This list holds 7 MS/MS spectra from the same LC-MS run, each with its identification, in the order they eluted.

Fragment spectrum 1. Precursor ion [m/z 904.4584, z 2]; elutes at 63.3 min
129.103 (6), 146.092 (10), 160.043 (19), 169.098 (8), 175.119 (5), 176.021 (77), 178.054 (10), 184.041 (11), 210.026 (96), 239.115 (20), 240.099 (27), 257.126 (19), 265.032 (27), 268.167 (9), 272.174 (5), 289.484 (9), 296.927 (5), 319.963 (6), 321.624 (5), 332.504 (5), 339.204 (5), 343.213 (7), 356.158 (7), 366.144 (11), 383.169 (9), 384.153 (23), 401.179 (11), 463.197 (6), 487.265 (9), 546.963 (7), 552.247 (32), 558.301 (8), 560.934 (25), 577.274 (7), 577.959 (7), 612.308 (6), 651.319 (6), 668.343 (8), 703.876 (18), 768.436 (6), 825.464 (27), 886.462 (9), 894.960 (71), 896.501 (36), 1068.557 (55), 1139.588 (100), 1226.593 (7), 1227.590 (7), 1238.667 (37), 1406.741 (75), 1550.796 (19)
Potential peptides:
#1 QQGSPAVAGDAGPLAGSAPR at M+1 [0.99]
Modified residues: none
Theoretical neutral mass: 1805.9020 Da
Bonds covered: 13 of 19
Observed mass: 1806.902 Da (M+1 peak)
Order not fixed by the main ion series: G3-S4, P5-A6, G9-D10, P13-L14, G16-S17
Peak labels: 169.098 is internal PA, 175.119 is y(1), 239.115 is b(2)-H2O, 240.099 is b(2)-NH3, 257.126 is b(2), 268.167 is internal PAV, 272.174 is y(2), 339.204 is internal PAVA, 343.213 is y(3), 383.169 is b(4)-H2O, 384.153 is b(4)-NH3, 401.179 is b(4), 487.265 is y(5), 552.247 is b(6)-NH3, 558.301 is y(6), 651.319 is b(7)-NH3, 668.343 is b(7), 703.876 is y(16) 2+, 768.436 is y(8), 825.464 is y(9), 894.960 is precursor-H2O 2+, 896.501 is y(10), 1068.557 is y(12), 1139.588 is y(13), 1238.667 is y(14), 1406.741 is y(16), 1550.796 is y(18)

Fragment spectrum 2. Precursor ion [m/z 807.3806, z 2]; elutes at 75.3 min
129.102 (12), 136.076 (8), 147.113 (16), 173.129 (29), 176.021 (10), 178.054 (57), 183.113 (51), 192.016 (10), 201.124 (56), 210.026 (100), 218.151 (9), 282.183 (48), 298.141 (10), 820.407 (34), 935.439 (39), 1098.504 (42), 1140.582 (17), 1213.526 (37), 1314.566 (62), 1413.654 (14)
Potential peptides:
#1 VTVTDYDSN(+0.98)DTALAK [0.90]
Modified residues: deamidation on N9
Theoretical neutral mass: 1612.7468 Da
Error: -0.1 ppm
Bonds covered: 8 of 14
Observed mass: 1612.747 Da
Order not fixed by the main ion series: V1-T2, S8-L13
Peak labels: 129.102 is y(1)-H2O, 136.076 is immonium Y, 147.113 is y(1), 173.129 is a(2), 183.113 is b(2)-H2O, 201.124 is b(2), 218.151 is y(2), 282.183 is b(3)-H2O, 820.407 is y(8), 935.439 is y(9), 1098.504 is y(10), 1213.526 is y(11), 1314.566 is y(12), 1413.654 is y(13)

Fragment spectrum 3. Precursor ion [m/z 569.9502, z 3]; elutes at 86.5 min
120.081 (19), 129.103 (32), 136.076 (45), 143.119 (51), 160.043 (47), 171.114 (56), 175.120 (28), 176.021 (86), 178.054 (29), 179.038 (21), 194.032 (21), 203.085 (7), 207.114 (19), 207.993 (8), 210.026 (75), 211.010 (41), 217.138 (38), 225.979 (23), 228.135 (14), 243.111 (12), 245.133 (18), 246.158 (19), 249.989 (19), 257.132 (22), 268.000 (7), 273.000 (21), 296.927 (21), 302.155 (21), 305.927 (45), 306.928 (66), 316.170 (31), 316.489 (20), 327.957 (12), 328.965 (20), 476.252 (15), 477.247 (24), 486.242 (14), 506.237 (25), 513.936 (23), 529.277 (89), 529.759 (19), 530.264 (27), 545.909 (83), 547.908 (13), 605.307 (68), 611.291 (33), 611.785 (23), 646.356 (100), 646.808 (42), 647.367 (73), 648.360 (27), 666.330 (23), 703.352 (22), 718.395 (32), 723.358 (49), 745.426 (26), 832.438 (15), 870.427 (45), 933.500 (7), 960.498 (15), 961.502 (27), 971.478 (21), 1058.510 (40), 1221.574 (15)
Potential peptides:
#1 VAMLAYSTFGHPAGER at M+1 [0.99]
Modified residues: none
Theoretical neutral mass: 1705.8246 Da
Bonds covered: 11 of 15
Observed mass: 1706.829 Da (M+1 peak)
Order not fixed by the main ion series: V1-A2, P12-E15
Peak labels: 120.081 is immonium F, 136.076 is immonium Y, 143.119 is a(2), 171.114 is b(2), 175.120 is y(1), 302.155 is b(3), 316.170 is internal AML, 486.242 is y(9) 2+, 529.277 is y(5), 529.759 is y(10) 2+, 530.264 is y(10) 2+ iso1, 611.291 is y(11) 2+, 646.808 is y(12) 2+, 666.330 is y(6), 703.352 is y(13) 2+, 723.358 is y(7), 870.427 is y(8), 971.478 is y(9), 1058.510 is y(10), 1221.574 is y(11)

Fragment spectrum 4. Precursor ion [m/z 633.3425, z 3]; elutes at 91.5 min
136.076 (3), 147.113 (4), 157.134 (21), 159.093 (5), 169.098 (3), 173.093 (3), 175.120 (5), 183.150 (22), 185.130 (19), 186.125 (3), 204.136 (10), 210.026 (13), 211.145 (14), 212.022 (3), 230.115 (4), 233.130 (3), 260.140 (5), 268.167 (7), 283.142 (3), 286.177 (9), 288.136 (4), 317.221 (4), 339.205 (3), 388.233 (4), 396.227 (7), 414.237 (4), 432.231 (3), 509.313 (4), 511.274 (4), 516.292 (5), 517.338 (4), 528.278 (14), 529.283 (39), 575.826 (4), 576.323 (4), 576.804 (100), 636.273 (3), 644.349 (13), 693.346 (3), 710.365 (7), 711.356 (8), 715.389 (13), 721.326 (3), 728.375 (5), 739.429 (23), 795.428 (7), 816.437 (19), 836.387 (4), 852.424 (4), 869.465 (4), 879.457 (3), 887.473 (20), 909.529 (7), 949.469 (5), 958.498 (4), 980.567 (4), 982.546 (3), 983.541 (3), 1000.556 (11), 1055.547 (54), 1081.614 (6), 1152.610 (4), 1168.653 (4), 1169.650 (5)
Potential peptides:
#1 ALTWAANPALATAQQNVR at M+2 [0.99]
Modified residues: none
Theoretical neutral mass: 1895.0013 Da
Bonds covered: 11 of 17
Observed mass: 1897.006 Da (M+2 peak)
Order not fixed by the main ion series: A1-L2, W4-N7, P8-A9, N16-V17
Peak labels: 157.134 is a(2), 159.093 is immonium W, 175.120 is y(1), 185.130 is b(2), 268.167 is b(3)-H2O, 283.142 is internal ANP, 286.177 is b(3), 388.233 is y(3), 396.227 is internal NPAL, 516.292 is y(4), 575.826 is y(11)-H2O 2+, 576.323 is y(11)-H2O 2+ iso1, 644.349 is y(5), 710.365 is b(7)-H2O, 711.356 is b(7)-NH3, 715.389 is y(6), 728.375 is b(7), 816.437 is y(7), 869.465 is y(8)-H2O, 887.473 is y(8), 982.546 is y(9)-H2O, 983.541 is y(9)-NH3, 1000.556 is y(9), 1168.653 is y(11), 1169.650 is y(11) iso1

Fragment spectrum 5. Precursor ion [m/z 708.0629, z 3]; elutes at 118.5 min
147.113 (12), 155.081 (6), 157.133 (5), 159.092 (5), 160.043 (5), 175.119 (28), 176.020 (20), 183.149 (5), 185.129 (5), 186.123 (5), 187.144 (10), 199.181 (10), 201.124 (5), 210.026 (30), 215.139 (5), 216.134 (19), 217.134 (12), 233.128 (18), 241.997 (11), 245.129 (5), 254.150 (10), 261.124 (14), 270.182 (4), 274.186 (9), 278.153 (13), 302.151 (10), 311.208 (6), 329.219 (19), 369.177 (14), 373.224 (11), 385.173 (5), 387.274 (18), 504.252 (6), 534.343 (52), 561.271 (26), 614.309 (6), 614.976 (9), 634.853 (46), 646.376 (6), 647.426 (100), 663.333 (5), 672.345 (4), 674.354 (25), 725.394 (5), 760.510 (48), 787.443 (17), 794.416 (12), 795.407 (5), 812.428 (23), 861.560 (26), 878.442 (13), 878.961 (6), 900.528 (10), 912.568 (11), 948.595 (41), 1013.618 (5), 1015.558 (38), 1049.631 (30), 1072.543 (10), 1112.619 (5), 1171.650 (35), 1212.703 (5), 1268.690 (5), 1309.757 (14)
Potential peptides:
#1 SKLPNNASPYTSTIIFLVR at M+1 [0.99]
Modified residues: none
Theoretical neutral mass: 2120.1630 Da
Bonds covered: 14 of 18
Observed mass: 2121.167 Da (M+1 peak)
Order not fixed by the main ion series: S1-K2, P4-A7
Peak labels: 175.119 is y(1), 187.144 is internal TI-CO, 215.139 is internal TI, 216.134 is b(2), 233.128 is internal PY-CO, 261.124 is internal PY, 274.186 is y(2), 311.208 is b(3)-H2O, 329.219 is b(3), 387.274 is y(3), 534.343 is y(4), 646.376 is y(11)-H2O 2+, 647.426 is y(5), 663.333 is internal PYTSTI, 672.345 is b(13)-H2O 2+, 725.394 is b(7), 760.510 is y(6), 794.416 is b(15) 2+, 795.407 is b(8)-NH3, 812.428 is b(8), 861.560 is y(7), 948.595 is y(8), 1049.631 is y(9), 1072.543 is b(10), 1212.703 is y(10), 1309.757 is y(11)

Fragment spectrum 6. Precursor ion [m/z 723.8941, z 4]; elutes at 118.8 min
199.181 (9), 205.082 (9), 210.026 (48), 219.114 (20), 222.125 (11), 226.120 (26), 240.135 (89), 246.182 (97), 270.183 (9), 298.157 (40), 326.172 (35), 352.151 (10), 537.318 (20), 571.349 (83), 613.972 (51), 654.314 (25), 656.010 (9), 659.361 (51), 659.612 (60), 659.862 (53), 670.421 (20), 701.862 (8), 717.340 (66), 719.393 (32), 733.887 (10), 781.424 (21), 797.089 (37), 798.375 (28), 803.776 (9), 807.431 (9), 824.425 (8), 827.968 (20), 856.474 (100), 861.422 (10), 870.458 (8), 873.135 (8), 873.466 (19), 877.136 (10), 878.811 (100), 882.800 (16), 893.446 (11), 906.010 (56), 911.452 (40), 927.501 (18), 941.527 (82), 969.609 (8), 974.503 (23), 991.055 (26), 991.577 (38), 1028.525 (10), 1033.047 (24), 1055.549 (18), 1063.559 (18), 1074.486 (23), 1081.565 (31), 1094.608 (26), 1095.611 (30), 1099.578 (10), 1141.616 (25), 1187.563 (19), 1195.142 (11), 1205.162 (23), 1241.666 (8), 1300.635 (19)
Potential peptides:
#1 EKPQEGEIVAVGSGARDEAGKLVPLDVK at M+1 [0.90]
Modified residues: none
Theoretical neutral mass: 2890.5400 Da
Bonds covered: 11 of 27
Observed mass: 2891.547 Da (M+1 peak)
Order not fixed by the main ion series: E1-K2, P3-Q4, E5-E7, S13-L22, P24-D26, V27-K28
Peak labels: 226.120 is internal PQ, 240.135 is b(2)-H2O, 246.182 is y(2), 270.183 is internal VAV, 326.172 is internal PLD, 571.349 is y(5), 654.314 is internal PQEGEI, 659.361 is y(26) 4+, 659.612 is y(26) 4+ iso1, 659.862 is y(26) 4+ iso2, 670.421 is y(6), 719.393 is precursor-NH3 4+, 798.375 is b(7), 803.776 is y(24) 3+, 827.968 is y(16) 2+, 856.474 is y(17) 2+, 878.811 is y(26) 3+, 882.800 is b(26) 3+, 893.446 is b(8)-H2O, 906.010 is y(18) 2+, 911.452 is b(8), 941.527 is y(19) 2+, 991.055 is y(20) 2+, 1063.559 is b(10)-H2O, 1081.565 is b(10), 1205.162 is y(24) 2+

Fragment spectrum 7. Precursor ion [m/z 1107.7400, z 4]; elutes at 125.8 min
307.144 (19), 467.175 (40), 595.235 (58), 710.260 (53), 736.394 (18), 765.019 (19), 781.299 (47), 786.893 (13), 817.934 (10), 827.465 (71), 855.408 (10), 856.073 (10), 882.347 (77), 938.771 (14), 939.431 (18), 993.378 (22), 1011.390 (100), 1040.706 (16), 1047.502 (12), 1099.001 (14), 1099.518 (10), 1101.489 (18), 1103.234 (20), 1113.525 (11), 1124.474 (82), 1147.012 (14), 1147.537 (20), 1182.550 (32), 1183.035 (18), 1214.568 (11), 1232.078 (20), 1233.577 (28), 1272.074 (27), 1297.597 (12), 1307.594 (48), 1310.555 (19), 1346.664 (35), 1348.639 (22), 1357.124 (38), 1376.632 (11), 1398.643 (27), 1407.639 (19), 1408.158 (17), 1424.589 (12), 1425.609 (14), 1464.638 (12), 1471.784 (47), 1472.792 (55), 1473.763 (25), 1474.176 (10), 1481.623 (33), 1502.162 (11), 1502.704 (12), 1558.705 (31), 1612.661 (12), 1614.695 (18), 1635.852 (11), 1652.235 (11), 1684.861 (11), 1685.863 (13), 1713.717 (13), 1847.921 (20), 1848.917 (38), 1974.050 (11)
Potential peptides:
#1 SYPTAEEYKLDMAN(+0.98)GRLDAVSDDAVTMGNWLETADGAC(+57.02)C(+57.02)K at M+2 [0.90]
Modified residues: deamidation on N14, carbamidomethylation on C38 and carbamidomethylation on C39
Theoretical neutral mass: 4424.9182 Da
Bonds covered: 19 of 39
Observed mass: 4426.931 Da (M+2 peak)
Order not fixed by the main ion series: S1-D11, M12-N14, G15-V20, S21-D22, G36-A37, C39-K40
Peak labels: 307.144 is y(2), 467.175 is y(3), 595.235 is y(5), 710.260 is y(6), 781.299 is y(7), 882.347 is y(8), 938.771 is b(26) 3+, 993.378 is y(9)-H2O, 1011.390 is y(9), 1101.489 is b(30) 3+, 1113.525 is b(20) 2+, 1124.474 is y(10), 1214.568 is b(22) 2+, 1272.074 is b(23) 2+, 1297.597 is b(11), 1307.594 is b(24) 2+, 1310.555 is y(11), 1357.124 is b(25) 2+, 1398.643 is b(26)-H2O 2+, 1407.639 is b(26) 2+, 1424.589 is y(12), 1464.638 is b(27)-NH3 2+, 1481.623 is y(13), 1558.705 is b(29) 2+, 1612.661 is y(14), 1614.695 is b(14), 1713.717 is y(15)

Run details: Enzyme used for proteolysis: trypsin. Instrument | Q Exactive.